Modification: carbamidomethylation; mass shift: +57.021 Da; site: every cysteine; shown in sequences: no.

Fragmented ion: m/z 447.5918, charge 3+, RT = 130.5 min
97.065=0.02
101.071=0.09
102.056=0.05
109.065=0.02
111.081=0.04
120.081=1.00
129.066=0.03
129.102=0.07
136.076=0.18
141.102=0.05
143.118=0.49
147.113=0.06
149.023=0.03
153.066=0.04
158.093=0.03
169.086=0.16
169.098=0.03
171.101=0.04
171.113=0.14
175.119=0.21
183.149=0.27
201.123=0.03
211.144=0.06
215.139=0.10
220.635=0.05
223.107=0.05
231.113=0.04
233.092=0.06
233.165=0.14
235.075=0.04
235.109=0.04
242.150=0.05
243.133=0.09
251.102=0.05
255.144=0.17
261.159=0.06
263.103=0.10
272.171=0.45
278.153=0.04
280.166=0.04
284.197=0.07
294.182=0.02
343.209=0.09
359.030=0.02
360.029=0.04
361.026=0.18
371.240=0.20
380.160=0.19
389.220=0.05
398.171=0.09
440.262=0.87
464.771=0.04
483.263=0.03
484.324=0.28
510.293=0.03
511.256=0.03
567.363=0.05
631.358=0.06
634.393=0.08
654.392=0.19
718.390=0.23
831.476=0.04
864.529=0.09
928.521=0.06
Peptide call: GLIEPISM[Oxidation]IVPR [firm]
Mass error: +0.2 ppm
Intensity explained: 37%
Cleavages seen: 10 of 11
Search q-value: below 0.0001
Protein match: Coronin-2B (Coro2b, Q8BH44)
Residues: 348-359
Species: Mus musculus
Measured neutral mass: 1339.754 Da
Order not shown by the fragments: G1-L2
Peak identities:
ion	m/z
y1	175.119
y2	272.171
y3	371.240
y4	484.324
y5	631.358
y6	718.390
y7	831.476
y8	928.521
y8^2	464.771
b2	171.113
b3	284.197
b5	510.293
y1-NH3	158.093
y2-NH3	255.144
y5-CH4SO	567.363
y6-CH4SO	654.392
y8-CH4SO	864.529
a2	143.118
Imm-E	102.056

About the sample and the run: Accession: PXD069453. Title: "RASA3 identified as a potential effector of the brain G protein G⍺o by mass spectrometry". Biological source: Mus musculus. Sample details: material: whole brain lysate immunoprecipitate; treatment: anti-Gαo IP, GTPγS; dose: 100 µM nucleotide; extract: gel plug in-gel tryptic digest. The protein sample was treated with trypsin for digestion. Instrument of acquisition: Q Exactive Plus.